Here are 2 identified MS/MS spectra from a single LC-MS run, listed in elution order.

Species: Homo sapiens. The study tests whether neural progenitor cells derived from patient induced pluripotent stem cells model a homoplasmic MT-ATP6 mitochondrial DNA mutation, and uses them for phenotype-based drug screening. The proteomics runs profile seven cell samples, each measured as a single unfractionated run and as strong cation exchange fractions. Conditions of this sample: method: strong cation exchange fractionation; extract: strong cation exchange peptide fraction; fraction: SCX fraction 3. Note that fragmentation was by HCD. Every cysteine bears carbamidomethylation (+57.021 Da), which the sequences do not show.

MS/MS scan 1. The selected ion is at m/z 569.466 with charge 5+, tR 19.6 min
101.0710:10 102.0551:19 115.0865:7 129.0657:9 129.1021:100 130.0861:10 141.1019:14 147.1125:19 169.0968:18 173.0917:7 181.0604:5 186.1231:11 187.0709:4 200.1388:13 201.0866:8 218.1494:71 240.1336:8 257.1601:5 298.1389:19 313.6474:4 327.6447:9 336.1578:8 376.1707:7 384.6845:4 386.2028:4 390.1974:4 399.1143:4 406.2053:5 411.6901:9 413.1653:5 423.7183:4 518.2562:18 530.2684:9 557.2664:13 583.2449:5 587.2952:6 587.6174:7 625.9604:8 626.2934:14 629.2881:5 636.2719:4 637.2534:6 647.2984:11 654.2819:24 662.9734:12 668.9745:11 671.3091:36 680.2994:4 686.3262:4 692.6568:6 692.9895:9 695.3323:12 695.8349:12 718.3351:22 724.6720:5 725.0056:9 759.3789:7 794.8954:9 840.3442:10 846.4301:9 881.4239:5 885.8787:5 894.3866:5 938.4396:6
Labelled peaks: 101.0710 -> a2 | 102.0551 -> imm E | 129.0657 -> b2 | 129.1021 -> y1-H2O | 130.0861 -> y1-NH3 | 141.1019 -> PA-CO internal | 147.1125 -> y1 | 169.0968 -> PA internal | 173.0917 -> AE-CO internal | 186.1231 -> GK internal | 187.0709 -> EG internal | 200.1388 -> y2-H2O | 201.0866 -> AE internal | 218.1494 -> y2 | 240.1336 -> b3-NH3 | 257.1601 -> b3 | 298.1389 -> PAE internal | 327.6447 -> b7-NH3++ | 336.1578 -> b7++ | 376.1707 -> b8-NH3++ | 384.6845 -> b8++ | 386.2028 -> b4 | 390.1974 -> y4 | 411.6901 -> b9-NH3++ | 413.1653 -> PAEN[Deamidated] internal | 423.7183 -> y9++ | 518.2562 -> y6 | 530.2684 -> y16+++ | 557.2664 -> b6 | 587.2952 -> y12++ | 587.6174 -> y18+++ | 625.9604 -> y19+++ | 626.2934 -> y19+++ iso1 | 629.2881 -> y7-H2O | 647.2984 -> y7 | 654.2819 -> b7-NH3 | 668.9745 -> y20+++ | 671.3091 -> b7 | 686.3262 -> y14-H2O++ | 692.6568 -> y21+++ | 692.9895 -> y21+++ iso1 | 695.3323 -> y14++ | 695.8349 -> y14++ iso1 | 718.3351 -> y8 | 725.0056 -> y22+++ | 759.3789 -> y15++ | 794.8954 -> y16++ | 846.4301 -> y9 | 938.4396 -> y19++
Sequence: AGKEGNNPAEN[Deamidated]GDAKTDQAQKAEGAGDAK - very strong, 99%
Intensity explained: 89%
Bonds covered: 20 of 28
Taxon: Homo sapiens
Precursor neutral mass: 2842.294 Da

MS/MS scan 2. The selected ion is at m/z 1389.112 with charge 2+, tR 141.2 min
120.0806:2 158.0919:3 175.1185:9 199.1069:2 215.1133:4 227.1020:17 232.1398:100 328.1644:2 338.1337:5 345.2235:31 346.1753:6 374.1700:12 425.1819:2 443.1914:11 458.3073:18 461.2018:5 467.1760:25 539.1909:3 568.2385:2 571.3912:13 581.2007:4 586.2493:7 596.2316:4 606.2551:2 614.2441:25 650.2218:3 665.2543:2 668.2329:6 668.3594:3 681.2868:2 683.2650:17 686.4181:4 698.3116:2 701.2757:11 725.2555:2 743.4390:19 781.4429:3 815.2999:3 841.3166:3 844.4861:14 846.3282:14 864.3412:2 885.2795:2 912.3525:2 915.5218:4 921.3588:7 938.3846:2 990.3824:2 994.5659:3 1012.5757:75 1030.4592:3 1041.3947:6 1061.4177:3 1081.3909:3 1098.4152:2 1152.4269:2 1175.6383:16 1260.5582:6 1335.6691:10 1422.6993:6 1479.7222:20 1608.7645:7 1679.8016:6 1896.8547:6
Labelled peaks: 120.0806 -> imm F | 158.0919 -> y1-NH3 | 175.1185 -> y1 | 199.1069 -> EP-CO internal | 215.1133 -> y2-NH3 | 227.1020 -> EP internal | 232.1398 -> y2 | 338.1337 -> b3-NH3 | 345.2235 -> y3 | 374.1700 -> PEF internal | 458.3073 -> y4 | 461.2018 -> PEFS internal | 467.1760 -> b4-NH3 | 571.3912 -> y5 | 614.2441 -> b5-NH3 | 681.2868 -> PEFSYG internal | 686.4181 -> y6 | 701.2757 -> b6-NH3 | 743.4390 -> y7 | 844.4861 -> y8 | 864.3412 -> b7-NH3 | 915.5218 -> y9 | 921.3588 -> b8-NH3 | 938.3846 -> b8 | 994.5659 -> y10-H2O | 1012.5757 -> y10 | 1030.4592 -> y19++ | 1081.3909 -> b9-NH3 | 1098.4152 -> b9 | 1152.4269 -> b10-NH3 | 1175.6383 -> y11 | 1260.5582 -> y23++ | 1335.6691 -> y12 | 1422.6993 -> y13 | 1479.7222 -> y14 | 1608.7645 -> y15 | 1679.8016 -> y16 | 1896.8547 -> y18
Sequence: QEPEFSYGCAEGSCYPATGDLLIGR - very strong, 99%
Intensity explained: 81%
Bonds covered: 20 of 24
Taxon: Homo sapiens
Precursor neutral mass: 2776.209 Da